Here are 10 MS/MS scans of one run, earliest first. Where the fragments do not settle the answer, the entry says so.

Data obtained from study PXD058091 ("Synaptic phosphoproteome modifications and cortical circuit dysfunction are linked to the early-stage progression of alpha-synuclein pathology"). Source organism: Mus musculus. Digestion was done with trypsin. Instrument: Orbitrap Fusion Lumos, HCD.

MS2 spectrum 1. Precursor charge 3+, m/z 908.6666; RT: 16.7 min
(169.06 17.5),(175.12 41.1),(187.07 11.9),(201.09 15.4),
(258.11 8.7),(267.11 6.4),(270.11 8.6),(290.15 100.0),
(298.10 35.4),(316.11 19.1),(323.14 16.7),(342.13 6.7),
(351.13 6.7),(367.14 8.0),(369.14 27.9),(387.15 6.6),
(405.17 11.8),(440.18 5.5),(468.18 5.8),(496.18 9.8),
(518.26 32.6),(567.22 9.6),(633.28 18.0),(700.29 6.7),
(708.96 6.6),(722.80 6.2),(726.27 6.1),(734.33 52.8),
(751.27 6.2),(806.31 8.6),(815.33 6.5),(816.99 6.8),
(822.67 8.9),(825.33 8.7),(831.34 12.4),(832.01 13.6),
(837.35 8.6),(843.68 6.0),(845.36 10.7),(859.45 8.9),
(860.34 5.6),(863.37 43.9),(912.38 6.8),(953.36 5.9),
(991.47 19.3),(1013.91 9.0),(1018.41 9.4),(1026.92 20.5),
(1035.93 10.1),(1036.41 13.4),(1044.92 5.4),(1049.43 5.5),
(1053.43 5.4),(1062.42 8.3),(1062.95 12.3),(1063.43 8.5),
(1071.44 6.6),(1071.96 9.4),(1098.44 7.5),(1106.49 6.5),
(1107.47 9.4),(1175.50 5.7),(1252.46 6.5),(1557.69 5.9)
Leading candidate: EGEAAGGDHETES[Phospho]TS[Phospho]DKETDIDDR (uncertain, 45%); EGEAAGGDHETEST[Phospho]S[Phospho]DKETDIDDR (outside chance, 20%); EGEAAGGDHET[Phospho]ESTS[Phospho]DKETDIDDR (outside chance, 20%); EGEAAGGDHETES[Phospho]T[Phospho]SDKETDIDDR (outside chance, 5%)
Source protein: Phosphatidate cytidylyltransferase 1 (Cds1, P98191)
Marked peaks, assuming the first:
* 169.06 = b(2)-H2O
* 175.12 = y(1)
* 187.07 = b(2)
* 201.09 = int. EA
* 258.11 = int. GEA
* 267.11 = int. HE
* 290.15 = y(2)
* 298.10 = b(3)-H2O
* 316.11 = b(3)
* 367.14 = int. GGDH
* 369.14 = b(4)-H2O
* 387.15 = b(4)
* 405.17 = y(3)
* 440.18 = b(5)-H2O
* 518.26 = y(4)
* 633.28 = y(5)
* 734.33 = y(6)
* 845.36 = y(7)-H2O
* 863.37 = y(7)
* 953.36 = b(10)
* 991.47 = y(8)
* 1106.49 = y(9)
* 1252.46 = b(13)-H3PO4

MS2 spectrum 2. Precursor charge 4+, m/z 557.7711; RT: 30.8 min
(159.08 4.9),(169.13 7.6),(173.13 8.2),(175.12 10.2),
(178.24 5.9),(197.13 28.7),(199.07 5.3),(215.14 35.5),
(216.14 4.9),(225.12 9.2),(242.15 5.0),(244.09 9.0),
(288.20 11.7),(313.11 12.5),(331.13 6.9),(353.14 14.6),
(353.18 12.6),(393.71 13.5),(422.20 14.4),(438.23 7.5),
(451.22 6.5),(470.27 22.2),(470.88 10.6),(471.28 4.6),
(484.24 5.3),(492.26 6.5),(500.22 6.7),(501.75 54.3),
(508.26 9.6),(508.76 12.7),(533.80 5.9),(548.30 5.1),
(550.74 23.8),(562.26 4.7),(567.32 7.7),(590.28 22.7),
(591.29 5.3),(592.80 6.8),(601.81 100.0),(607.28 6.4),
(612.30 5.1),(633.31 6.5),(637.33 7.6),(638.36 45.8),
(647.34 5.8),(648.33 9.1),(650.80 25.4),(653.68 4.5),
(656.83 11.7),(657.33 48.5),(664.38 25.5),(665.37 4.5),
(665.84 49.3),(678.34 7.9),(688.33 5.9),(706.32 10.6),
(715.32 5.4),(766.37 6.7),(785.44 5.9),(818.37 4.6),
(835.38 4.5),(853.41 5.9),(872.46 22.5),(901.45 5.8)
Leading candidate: VPSAPGQESPVPDTKST[Phospho]PPTR (uncertain, 55%); VPSAPGQESPVPDTKS[Phospho]TPPTR (outside chance, 20%); VPSAPGQESPVPDT[Phospho]KSTPPTR (outside chance, 10%)
Source protein: Microtubule-associated protein 1A (Map1a, Q9QYR6)
Marked peaks, assuming the first:
* 169.13 = a(2)
* 175.12 = y(1)
* 197.13 = b(2)
* 470.27 = y(4)
* 484.24 = y(8)^2
* 590.28 = y(10)^2
* 637.33 = b(7)
* 688.33 = y(12)^2
* 766.37 = b(8)
* 835.38 = b(9)-H2O
* 853.41 = b(9)

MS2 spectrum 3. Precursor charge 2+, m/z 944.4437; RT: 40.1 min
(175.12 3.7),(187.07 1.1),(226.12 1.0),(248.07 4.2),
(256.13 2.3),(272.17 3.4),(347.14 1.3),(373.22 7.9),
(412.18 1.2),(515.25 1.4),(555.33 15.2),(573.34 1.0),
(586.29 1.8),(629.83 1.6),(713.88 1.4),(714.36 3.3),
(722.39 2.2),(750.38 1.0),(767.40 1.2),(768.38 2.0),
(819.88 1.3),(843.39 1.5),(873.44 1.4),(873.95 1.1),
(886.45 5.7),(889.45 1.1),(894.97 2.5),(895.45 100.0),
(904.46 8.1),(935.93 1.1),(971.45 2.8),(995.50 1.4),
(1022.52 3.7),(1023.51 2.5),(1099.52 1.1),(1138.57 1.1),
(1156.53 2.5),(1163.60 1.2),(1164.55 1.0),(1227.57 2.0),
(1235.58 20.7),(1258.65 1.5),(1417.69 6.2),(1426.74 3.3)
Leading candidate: SC[Carbamidomethyl]VPAPRPSAPDLS[Phospho]PTR (probable, 90%)
Explained intensity: 75%
Marked peaks:
* 175.12 = y(1)
* 248.07 = b(2)
* 256.13 = int. PSA
* 347.14 = b(3)
* 373.22 = y(3)
* 555.33 = y(5)-H3PO4
* 722.39 = y(14)-H3PO4^2
* 767.40 = y(7)-H3PO4
* 768.38 = b(7)
* 895.45 = prec-H3PO4^2
* 935.93 = prec-NH3^2
* 1022.52 = y(10)-H3PO4
* 1023.51 = b(10)
* 1235.58 = b(12)
* 1417.69 = b(14)-H3PO4

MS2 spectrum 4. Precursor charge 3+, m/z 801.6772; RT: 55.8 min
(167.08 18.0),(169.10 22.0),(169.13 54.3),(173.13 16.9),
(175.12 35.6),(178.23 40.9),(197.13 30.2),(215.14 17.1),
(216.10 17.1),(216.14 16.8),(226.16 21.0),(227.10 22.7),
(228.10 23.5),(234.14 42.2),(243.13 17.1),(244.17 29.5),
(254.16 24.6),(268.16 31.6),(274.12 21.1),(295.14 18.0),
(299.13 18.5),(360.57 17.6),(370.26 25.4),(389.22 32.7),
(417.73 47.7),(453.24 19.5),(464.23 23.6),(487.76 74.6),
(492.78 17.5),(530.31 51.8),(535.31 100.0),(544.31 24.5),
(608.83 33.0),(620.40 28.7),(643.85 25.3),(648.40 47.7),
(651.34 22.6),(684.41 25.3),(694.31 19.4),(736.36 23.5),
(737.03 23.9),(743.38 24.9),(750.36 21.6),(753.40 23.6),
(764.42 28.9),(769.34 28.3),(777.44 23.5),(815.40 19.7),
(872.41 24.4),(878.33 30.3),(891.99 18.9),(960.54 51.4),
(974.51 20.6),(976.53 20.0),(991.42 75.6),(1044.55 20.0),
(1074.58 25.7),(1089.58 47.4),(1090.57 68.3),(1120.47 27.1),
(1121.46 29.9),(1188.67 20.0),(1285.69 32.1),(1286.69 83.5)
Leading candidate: RQLHIEGAS[Phospho]LELS[Phospho]DDDTESK (probable, 95%)
Explained intensity: 36%; Source protein: Myosin-10 (Myh10, Q61879)
Marked peaks:
* 216.14 = y(2)-H2O
* 234.14 = y(2)
* 268.16 = b(4)^2
* 370.26 = a(3)
* 389.22 = b(6)^2
* 417.73 = b(7)^2
* 453.24 = b(8)^2
* 464.23 = y(4)
* 487.76 = b(9)-H3PO4^2
* 535.31 = b(4)
* 544.31 = b(10)-H3PO4^2
* 608.83 = b(11)-H3PO4^2
* 620.40 = a(5)
* 648.40 = b(5)
* 777.44 = b(6)
* 878.33 = y(8)-H3PO4
* 974.51 = b(9)-H3PO4
* 991.42 = y(9)-H3PO4
* 1120.47 = y(10)-H3PO4

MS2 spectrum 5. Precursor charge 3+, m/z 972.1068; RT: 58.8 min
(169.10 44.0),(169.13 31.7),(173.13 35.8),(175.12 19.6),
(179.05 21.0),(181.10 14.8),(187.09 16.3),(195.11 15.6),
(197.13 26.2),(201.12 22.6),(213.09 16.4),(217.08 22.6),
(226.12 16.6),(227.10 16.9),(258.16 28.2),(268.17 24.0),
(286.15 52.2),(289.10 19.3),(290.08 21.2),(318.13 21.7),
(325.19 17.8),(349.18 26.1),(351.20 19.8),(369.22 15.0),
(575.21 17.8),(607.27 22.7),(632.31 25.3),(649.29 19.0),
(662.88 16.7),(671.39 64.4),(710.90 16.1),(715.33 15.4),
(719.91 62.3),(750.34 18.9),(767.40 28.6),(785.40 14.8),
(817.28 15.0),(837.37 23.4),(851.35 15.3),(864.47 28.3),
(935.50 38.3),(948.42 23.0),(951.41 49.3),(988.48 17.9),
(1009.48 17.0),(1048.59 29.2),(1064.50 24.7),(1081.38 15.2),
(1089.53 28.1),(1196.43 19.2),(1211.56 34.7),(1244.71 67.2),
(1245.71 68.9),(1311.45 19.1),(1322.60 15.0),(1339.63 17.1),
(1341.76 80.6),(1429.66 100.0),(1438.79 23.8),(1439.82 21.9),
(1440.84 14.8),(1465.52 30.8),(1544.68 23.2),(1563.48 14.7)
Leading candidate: TNGKGS[Phospho]PEEQSPSPVQFINSTGAGDSSR (uncertain, 40%); T[Phospho]NGKGSPEEQSPSPVQFINSTGAGDSSR (outside chance, 25%); TNGKGSPEEQS[Phospho]PSPVQFINSTGAGDSSR (outside chance, 20%); TNGKGSPEEQSPS[Phospho]PVQFINSTGAGDSSR (outside chance, 5%)
Source protein: Centrosomal protein of 41 kDa (Cep41, Q99NF3)
Marked peaks, assuming the first:
* 175.12 = y(1)
* 349.18 = y(3)
* 649.29 = y(7)
* 750.34 = y(8)
* 837.37 = y(9)
* 951.41 = y(10)
* 1064.50 = y(11)
* 1211.56 = y(12)
* 1322.60 = y(13)-NH3
* 1339.63 = y(13)

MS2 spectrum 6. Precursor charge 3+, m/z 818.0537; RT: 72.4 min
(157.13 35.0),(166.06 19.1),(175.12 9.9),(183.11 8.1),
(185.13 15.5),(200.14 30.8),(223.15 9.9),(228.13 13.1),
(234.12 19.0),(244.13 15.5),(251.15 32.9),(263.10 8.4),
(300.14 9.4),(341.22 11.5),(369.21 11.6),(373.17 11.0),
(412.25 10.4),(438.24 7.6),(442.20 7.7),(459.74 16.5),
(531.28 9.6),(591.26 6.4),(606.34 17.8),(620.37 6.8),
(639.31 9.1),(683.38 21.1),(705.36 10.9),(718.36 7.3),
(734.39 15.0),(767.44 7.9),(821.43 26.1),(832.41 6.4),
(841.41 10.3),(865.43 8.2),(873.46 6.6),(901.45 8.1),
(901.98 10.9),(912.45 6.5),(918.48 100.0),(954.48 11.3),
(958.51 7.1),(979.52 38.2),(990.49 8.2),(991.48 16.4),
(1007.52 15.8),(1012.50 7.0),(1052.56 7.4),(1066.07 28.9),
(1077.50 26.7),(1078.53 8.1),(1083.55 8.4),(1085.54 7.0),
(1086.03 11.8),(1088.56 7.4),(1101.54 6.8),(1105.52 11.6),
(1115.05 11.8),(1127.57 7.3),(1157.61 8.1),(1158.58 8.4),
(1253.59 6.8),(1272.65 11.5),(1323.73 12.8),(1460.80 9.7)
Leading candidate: ALFDYDKTKDS[Phospho]GLPSQGLNFR (probable, 85%); ALFDYDKT[Phospho]KDSGLPSQGLNFR (outside chance, 5%)
Explained intensity: 31%; Source protein: Disks large homolog 1 (Dlg1, Q811D0)
Marked peaks, assuming the first:
* 157.13 = a(2)
* 175.12 = y(1)
* 185.13 = b(2)
* 459.74 = y(8)^2
* 606.34 = y(5)
* 734.39 = y(6)
* 821.43 = y(7)
* 901.45 = y(8)-NH3
* 918.48 = y(8)
* 954.48 = y(17)-H3PO4^2
* 1085.54 = y(19)-H3PO4^2
* 1086.03 = y(19)-H3PO4^2 13C
* 1157.61 = y(11)-H3PO4

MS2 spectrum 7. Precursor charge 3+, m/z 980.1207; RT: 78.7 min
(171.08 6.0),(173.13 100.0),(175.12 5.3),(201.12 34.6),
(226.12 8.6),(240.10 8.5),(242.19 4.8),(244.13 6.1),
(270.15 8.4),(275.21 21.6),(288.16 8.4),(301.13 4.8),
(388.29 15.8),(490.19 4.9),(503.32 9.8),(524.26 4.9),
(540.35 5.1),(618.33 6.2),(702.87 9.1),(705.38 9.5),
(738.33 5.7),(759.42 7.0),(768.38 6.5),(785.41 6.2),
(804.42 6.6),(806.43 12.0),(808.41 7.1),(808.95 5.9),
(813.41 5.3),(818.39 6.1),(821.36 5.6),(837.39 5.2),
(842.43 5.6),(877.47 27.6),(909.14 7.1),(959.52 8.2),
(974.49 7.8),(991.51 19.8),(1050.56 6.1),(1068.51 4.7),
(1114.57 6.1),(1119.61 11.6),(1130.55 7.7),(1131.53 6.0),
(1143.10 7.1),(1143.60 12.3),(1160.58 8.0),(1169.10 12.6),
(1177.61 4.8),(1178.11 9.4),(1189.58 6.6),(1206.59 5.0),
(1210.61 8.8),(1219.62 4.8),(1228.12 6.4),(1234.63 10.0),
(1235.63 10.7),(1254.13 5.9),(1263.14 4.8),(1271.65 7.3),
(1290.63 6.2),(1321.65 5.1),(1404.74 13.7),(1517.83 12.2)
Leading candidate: SLSTS[Phospho]GES[Phospho]LYHVLGLDKNATSDDIKK (uncertain, 45%); SLST[Phospho]SGES[Phospho]LYHVLGLDKNATSDDIKK (outside chance, 20%); SLS[Phospho]TSGES[Phospho]LYHVLGLDKNATSDDIKK (outside chance, 10%); SLSTS[Phospho]GESLY[Phospho]HVLGLDKNATSDDIKK (outside chance, 5%); something unlisted (outside chance, 20%)
Marked peaks, assuming the first:
* 173.13 = a(2)
* 201.12 = b(2)
* 242.19 = int. IK
* 244.13 = int. DK
* 270.15 = b(3)-H2O
* 275.21 = y(2)
* 288.16 = b(3)
* 301.13 = int. YH
* 388.29 = y(3)
* 503.32 = y(4)
* 702.87 = y(13)^2
* 705.38 = y(6)
* 759.42 = y(14)^2
* 806.43 = y(7)
* 808.95 = y(15)^2
* 877.47 = y(8)
* 974.49 = y(9)-NH3
* 991.51 = y(9)
* 1068.51 = b(20)-H3PO4^2
* 1114.57 = y(20)-H3PO4^2
* 1119.61 = y(10)
* 1143.10 = y(21)-H3PO4^2
* 1143.60 = y(21)-H3PO4^2 13C
* 1234.63 = y(11)
* 1235.63 = y(11) 13C
* 1404.74 = y(13)
* 1517.83 = y(14)

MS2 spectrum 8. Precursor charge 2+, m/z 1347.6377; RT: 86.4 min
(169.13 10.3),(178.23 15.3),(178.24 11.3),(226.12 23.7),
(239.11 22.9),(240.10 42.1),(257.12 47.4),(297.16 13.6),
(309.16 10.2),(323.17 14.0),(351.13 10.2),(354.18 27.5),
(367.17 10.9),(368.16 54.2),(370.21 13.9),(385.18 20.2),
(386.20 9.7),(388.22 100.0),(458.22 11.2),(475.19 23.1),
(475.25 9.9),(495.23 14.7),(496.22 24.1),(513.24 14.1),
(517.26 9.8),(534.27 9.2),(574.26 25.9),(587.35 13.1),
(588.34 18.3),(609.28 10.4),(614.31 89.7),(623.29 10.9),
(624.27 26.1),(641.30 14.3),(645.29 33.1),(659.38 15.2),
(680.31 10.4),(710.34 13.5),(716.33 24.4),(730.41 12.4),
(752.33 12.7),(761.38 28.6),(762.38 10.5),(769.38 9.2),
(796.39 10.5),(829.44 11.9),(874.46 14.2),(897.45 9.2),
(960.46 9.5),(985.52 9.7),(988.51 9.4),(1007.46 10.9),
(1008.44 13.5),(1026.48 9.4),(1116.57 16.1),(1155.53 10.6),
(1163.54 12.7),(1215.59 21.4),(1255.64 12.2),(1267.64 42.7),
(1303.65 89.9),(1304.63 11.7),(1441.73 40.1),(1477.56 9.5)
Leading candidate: AVGS[Phospho]MPTAGSAGSVPENLNLFPEPGSK (outside chance, 35%); AVGSMPTAGSAGS[Phospho]VPENLNLFPEPGSK (outside chance, 30%); AVGSMPTAGS[Phospho]AGSVPENLNLFPEPGSK (outside chance, 15%); AVGSMPT[Phospho]AGSAGSVPENLNLFPEPGSK (outside chance, 5%)
Source protein: Stromal membrane-associated protein 2 (Smap2, Q7TN29)
Marked peaks, assuming the first:
* 297.16 = b(4)-H3PO4
* 370.21 = y(4)-H2O
* 388.22 = y(4)
* 517.26 = y(5)
* 614.31 = y(6)
* 761.38 = y(7)
* 874.46 = y(8)
* 988.51 = y(9)
* 1441.73 = y(13)

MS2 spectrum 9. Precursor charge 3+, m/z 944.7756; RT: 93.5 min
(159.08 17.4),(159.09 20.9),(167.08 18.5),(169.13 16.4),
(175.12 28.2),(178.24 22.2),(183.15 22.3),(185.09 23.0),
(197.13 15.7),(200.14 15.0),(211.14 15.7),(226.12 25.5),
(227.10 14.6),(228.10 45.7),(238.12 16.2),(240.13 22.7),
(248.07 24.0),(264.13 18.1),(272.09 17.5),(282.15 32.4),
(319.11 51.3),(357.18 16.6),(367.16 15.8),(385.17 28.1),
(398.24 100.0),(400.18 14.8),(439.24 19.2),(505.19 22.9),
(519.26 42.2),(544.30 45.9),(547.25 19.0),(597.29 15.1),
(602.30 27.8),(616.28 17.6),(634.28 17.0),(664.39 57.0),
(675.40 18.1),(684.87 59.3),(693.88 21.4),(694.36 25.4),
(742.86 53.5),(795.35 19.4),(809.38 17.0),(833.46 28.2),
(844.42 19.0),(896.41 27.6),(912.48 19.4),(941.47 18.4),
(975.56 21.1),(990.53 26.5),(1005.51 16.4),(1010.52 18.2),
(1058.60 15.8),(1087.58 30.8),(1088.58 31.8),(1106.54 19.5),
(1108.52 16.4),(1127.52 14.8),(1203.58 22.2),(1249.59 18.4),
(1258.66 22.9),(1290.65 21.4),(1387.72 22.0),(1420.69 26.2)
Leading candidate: SC[Carbamidomethyl]AWPTSNFSPLPPSPPIMIS[Phospho]SPPGK (uncertain, 45%); SC[Carbamidomethyl]AWPTSNFSPLPPSPPIMISS[Phospho]PPGK (uncertain, 45%)
Source protein: Protein enabled homolog (Enah, Q03173)
Marked peaks, assuming the first:
* 159.09 = immonium W
* 248.07 = b(2)
* 264.13 = int. PPS-H2O
* 282.15 = int. PPS
* 319.11 = b(3)
* 398.24 = y(4)
* 400.18 = int. PTSN
* 439.24 = int. PPIM
* 505.19 = b(4)
* 547.25 = int. PTSNF
* 602.30 = y(11)^2
* 634.28 = int. PTSNFS
* 693.88 = y(14)-H3PO4^2
* 742.86 = y(14)^2
* 896.41 = y(8)
* 1106.54 = y(10)
* 1203.58 = y(11)

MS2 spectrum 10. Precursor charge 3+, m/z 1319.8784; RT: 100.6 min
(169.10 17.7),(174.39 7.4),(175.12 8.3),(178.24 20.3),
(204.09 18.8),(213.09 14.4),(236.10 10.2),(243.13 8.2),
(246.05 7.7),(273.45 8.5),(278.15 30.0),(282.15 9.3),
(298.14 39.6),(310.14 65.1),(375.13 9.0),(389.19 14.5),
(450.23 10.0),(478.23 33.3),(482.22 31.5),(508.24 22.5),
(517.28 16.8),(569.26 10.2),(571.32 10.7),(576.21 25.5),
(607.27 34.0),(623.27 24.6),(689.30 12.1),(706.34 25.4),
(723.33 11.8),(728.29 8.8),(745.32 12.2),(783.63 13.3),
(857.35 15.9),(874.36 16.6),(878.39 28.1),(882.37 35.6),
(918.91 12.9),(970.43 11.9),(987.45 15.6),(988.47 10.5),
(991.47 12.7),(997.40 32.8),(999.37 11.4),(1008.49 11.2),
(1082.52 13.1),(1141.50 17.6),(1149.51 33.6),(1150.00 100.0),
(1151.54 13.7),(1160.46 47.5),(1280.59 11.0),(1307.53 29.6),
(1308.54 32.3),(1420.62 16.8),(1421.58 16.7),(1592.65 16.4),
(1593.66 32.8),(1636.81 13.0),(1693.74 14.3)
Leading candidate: QGLEAMDEILS[Phospho]S[Phospho]PEPPDPAEVGDLFYDC[Carbamidomethyl]VDTEMK (probable, 90%)
Explained intensity: 54%; Source protein: Secernin-1 (Scrn1, Q9CZC8)
Marked peaks:
* 278.15 = y(2)
* 282.15 = b(3)-NH3
* 298.14 = int. PAE
* 310.14 = int. PPD
* 375.13 = int. DC[Carbamidomethyl]V
* 389.19 = y(3)-H2O
* 478.23 = int. PPDPA
* 482.22 = b(5)-NH3
* 508.24 = y(4)
* 607.27 = int. PPDPAE
* 623.27 = y(5)
* 728.29 = b(7)-NH3
* 745.32 = b(7)
* 857.35 = b(8)-NH3
* 874.36 = b(8)
* 882.37 = y(7)
* 970.43 = b(9)-NH3
* 987.45 = b(9)
* 997.40 = y(8)
* 1082.52 = b(10)-H2O
* 1149.51 = y(20)^2
* 1160.46 = y(9)
* 1307.53 = y(10)
* 1308.54 = y(10) 13C
* 1420.62 = y(11)
* 1592.65 = y(13)